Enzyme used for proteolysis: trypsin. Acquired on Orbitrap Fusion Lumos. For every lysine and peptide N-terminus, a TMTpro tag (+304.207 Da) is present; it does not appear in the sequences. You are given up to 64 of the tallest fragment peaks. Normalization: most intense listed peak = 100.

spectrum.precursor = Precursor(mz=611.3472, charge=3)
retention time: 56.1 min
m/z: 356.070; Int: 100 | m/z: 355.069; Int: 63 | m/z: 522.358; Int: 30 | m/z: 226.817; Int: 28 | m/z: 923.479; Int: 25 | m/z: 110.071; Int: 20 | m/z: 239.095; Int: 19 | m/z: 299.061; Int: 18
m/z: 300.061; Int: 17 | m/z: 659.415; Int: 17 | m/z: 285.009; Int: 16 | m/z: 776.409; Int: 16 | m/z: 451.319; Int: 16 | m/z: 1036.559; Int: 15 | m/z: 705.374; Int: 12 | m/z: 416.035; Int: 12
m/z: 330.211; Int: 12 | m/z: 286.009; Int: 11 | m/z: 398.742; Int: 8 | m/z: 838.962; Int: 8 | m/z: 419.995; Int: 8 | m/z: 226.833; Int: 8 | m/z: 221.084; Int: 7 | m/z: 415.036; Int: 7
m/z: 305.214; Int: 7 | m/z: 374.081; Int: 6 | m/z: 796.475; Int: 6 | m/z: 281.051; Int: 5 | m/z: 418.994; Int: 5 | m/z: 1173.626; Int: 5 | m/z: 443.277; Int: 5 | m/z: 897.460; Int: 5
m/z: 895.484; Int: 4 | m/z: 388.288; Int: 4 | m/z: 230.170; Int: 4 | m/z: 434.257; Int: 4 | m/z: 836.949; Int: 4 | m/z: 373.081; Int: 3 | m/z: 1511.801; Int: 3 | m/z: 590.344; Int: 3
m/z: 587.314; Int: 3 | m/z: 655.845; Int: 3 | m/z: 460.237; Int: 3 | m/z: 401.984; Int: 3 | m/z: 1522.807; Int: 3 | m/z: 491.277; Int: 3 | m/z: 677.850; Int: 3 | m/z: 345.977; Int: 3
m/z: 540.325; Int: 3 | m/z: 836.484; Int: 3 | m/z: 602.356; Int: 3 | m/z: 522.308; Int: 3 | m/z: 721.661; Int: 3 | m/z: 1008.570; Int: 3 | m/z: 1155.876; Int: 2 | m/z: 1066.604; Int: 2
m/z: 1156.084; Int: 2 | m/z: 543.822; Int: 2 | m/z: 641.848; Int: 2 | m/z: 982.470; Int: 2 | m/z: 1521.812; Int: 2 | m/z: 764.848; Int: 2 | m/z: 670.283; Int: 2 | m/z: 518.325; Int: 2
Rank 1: EGVDAFIHHAK
Conf.: 0.99
Modified residues: only the fixed ones
Elemental formula: C71[13C]14H132N18[15N]4O22
Calculated mass: 1831.0238 Da
Error: -2.2 ppm
Bond coverage: 10 of 10
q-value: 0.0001
Precursor neutral mass: 1831.020 Da
Assignments: 522.358 y2 | 923.479 b6 | 110.071 immonium H | 659.415 y3 | 776.409 b5 | 451.319 y1 | 1036.559 b7 | 705.374 b4 | 330.211 y3^2+ | 398.742 y4^2+ | 305.214 cleaved tag | 796.475 y4 | 1173.626 b8 | 895.484 a6 | 434.257 b1 | 590.344 b3 | 587.314 b8^2+ | 655.845 b9^2+ | 491.277 b2 | 1008.570 a7